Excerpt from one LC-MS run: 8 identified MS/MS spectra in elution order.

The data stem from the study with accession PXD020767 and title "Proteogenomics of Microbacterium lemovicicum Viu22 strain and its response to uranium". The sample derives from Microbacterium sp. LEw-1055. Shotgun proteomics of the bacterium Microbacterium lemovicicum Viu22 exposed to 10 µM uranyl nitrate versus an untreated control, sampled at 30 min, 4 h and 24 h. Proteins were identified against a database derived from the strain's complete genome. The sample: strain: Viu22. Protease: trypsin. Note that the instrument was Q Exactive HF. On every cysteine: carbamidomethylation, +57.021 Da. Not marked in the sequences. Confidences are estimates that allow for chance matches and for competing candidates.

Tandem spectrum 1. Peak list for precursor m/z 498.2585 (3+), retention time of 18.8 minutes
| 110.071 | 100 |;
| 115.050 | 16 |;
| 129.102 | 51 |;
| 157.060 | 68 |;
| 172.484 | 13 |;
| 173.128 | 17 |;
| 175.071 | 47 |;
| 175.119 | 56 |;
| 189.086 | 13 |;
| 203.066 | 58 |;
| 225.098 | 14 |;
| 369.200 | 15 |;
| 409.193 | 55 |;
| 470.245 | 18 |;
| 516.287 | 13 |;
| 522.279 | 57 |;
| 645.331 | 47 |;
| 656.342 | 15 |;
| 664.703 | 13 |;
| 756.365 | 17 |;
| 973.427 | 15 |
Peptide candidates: {"HRDLPTQENNIR": 0.90}
Elemental formula: C61H101N23O21; Error: -0.4 ppm
Explained peaks: 175.119 (y1), 516.287 (y4), 645.331 (y5), 409.193 (b3), 522.279 (b4), 756.365 (y6-NH3), 110.071 (imm(H))
Probable co-eluting peptide: SDDTVDSDSVTHGR (3+), giving 203.066 (b2), 369.200 (y3), 470.245 (y4), 656.342 (y6), 973.427 (y9)

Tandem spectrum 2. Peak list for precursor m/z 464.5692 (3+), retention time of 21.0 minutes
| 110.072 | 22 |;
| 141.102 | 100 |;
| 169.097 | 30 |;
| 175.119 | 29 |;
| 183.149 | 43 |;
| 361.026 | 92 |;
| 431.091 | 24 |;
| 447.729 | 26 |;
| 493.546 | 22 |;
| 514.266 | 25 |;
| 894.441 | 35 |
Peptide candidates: {"APLTDPGPEHTTR": 0.90}
Elemental formula: C59H94N18O21; Error: +1.2 ppm
Explained peaks: 175.119 (y1), 514.266 (y4), 894.441 (y8), 447.729 (y8++), 169.097 (b2), 141.102 (a2), 110.072 (imm(H))

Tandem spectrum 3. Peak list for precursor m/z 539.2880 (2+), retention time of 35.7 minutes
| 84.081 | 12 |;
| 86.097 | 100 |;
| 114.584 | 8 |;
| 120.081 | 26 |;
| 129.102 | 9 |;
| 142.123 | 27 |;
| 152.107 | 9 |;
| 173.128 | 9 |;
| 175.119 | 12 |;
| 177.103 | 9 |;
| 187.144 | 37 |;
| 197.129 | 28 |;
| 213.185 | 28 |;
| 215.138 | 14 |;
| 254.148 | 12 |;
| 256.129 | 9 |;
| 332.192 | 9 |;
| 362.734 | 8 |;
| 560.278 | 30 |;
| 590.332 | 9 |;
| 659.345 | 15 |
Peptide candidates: {"LTGFVGGNGAGK": 0.90}
Elemental formula: C47H76N14O15; Error: -0.0 ppm
Explained peaks: 332.192 (y4), 560.278 (y7), 659.345 (y8), 215.138 (b2), 129.102 (y1-H2O), 197.129 (b2-H2O), 254.148 (b3-H2O), 187.144 (a2), 84.081 (imm(K-NH3)), 86.097 (imm(L/I)), 120.081 (imm(F))

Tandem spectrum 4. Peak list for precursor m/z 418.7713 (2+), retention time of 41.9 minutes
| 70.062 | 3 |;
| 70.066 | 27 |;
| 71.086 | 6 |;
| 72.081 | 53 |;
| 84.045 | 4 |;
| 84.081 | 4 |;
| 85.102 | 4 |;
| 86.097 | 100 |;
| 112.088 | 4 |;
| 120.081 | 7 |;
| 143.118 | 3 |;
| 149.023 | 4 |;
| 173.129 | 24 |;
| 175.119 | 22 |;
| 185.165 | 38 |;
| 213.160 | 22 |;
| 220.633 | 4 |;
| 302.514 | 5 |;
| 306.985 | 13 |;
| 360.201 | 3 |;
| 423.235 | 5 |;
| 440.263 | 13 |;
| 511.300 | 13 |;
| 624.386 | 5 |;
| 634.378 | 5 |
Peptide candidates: {"VLIAPPAR": 0.98}
Elemental formula: C39H69N11O9; Error: +0.1 ppm
Explained peaks: 175.119 (y1), 440.263 (y4), 220.633 (y4++), 511.300 (y5), 624.386 (y6), 213.160 (b2), 423.235 (y4-NH3), 185.165 (a2), 70.066 (imm(P)), 72.081 (imm(V)), 86.097 (imm(L/I)), 112.088 (imm(R-NH3))

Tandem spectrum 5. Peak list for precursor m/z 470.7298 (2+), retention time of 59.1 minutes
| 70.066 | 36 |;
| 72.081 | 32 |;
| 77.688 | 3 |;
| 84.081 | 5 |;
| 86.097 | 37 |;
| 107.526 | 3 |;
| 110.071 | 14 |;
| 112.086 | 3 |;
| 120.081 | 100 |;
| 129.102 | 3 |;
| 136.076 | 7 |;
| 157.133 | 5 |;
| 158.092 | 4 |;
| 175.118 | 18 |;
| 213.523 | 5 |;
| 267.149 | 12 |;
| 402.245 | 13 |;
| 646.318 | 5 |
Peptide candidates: {"FFEDGLGR": 0.90}
Elemental formula: C43H61N11O13; Error: +0.0 ppm
Explained peaks: 175.118 (y1), 402.245 (y4), 646.318 (y6), 158.092 (y1-NH3), 267.149 (a2), 86.097 (imm(L/I)), 112.086 (imm(R-NH3)), 120.081 (imm(F))

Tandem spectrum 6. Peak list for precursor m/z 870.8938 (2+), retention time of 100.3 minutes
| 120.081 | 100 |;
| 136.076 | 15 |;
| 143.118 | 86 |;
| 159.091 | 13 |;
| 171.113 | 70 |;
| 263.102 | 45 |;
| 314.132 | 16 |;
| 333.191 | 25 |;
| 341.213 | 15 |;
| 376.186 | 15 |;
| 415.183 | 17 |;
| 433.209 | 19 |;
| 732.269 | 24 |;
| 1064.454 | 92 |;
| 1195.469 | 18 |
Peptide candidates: {"AVFDLMPTDTSDDWK": 0.90}
Elemental formula: C77H113N17O27S; Error: +1.0 ppm
Explained peaks: 333.191 (y2), 1064.454 (y9), 171.113 (b2), 433.209 (b4), 143.118 (a2), 263.102 (internal FD), 376.186 (internal FDL), 415.183 (internal PTDT), 120.081 (imm(F)), 159.091 (imm(W))

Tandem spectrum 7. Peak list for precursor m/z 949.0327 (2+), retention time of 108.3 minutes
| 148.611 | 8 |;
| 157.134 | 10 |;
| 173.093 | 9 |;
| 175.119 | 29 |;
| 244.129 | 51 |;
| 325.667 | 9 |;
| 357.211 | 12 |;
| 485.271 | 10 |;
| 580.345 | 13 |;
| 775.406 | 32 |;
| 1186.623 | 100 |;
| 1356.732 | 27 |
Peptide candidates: {"TAAILAGLPQSVPGFAIDR": 0.90}
Elemental formula: C86H141N23O25; Error: +2.1 ppm
Explained peaks: 175.119 (y1), 775.406 (y7), 1186.623 (y11), 1356.732 (y13), 173.093 (b2), 244.129 (b3), 357.211 (b4), 580.345 (b7-H2O)

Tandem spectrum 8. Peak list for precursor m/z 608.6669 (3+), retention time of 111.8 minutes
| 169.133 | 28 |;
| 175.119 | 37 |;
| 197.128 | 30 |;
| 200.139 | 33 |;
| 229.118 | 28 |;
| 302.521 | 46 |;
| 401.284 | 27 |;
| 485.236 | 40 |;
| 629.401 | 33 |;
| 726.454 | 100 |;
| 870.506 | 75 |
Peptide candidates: {"NLQEVIDAAGSPVELLR": 0.90}
Elemental formula: C79H134N22O27; Error: -0.0 ppm
Explained peaks: 175.119 (y1), 401.284 (y3), 629.401 (y5), 726.454 (y6), 870.506 (y8), 485.236 (b4), 200.139 (a2), 169.133 (internal PV-CO), 197.128 (internal PV), 229.118 (internal EV)